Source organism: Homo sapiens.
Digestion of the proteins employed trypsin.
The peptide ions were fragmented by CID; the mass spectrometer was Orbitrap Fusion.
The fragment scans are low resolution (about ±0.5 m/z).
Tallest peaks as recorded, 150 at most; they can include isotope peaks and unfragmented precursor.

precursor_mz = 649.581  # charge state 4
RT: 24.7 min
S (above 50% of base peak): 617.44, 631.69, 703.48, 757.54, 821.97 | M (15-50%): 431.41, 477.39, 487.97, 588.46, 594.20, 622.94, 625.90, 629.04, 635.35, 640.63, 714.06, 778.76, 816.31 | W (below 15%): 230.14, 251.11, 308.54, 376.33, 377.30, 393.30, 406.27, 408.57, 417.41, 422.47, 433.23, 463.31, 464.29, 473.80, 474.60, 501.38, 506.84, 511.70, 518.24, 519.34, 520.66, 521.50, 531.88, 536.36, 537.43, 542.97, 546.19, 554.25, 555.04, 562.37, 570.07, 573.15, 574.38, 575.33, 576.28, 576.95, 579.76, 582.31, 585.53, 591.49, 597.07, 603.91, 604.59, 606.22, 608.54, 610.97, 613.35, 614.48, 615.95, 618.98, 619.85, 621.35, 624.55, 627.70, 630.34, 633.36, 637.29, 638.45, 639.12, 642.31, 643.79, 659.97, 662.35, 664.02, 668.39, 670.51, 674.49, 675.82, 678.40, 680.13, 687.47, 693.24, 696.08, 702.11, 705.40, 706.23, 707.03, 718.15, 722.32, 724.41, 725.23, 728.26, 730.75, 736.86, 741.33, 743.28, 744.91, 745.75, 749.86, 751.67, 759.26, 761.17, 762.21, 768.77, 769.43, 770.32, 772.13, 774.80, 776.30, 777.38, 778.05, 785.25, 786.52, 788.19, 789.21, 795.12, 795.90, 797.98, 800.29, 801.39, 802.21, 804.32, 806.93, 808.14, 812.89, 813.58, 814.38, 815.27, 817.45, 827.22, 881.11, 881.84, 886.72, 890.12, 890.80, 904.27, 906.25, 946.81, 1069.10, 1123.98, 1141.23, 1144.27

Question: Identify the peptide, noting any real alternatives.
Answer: (+229.16)-TNEEIHSESYNK(+229.16)GEISSGR (confidence 99%)

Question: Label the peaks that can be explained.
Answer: 406.27: y4, 670.51: y10^2, 714.06: y11^2, 778.76: y12^2, 821.97: y13^2, 890.80: y14^2, 594.20: y14^3, 574.38: b3, 703.48: b4, 816.31: b5, 477.39: b6^2, 520.66: b7^2, 629.04: b9^2, 693.24: b14^3, 812.89: y13-H2O^2, 619.85: b9-H2O^2, 417.41: a2, 575.33: b3 isotope, 817.45: b5 isotope

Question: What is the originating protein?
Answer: Biorientation of chromosomes in cell division protein 1-like 1 (BOD1L1, Q8NFC6), residues 2724 to 2742.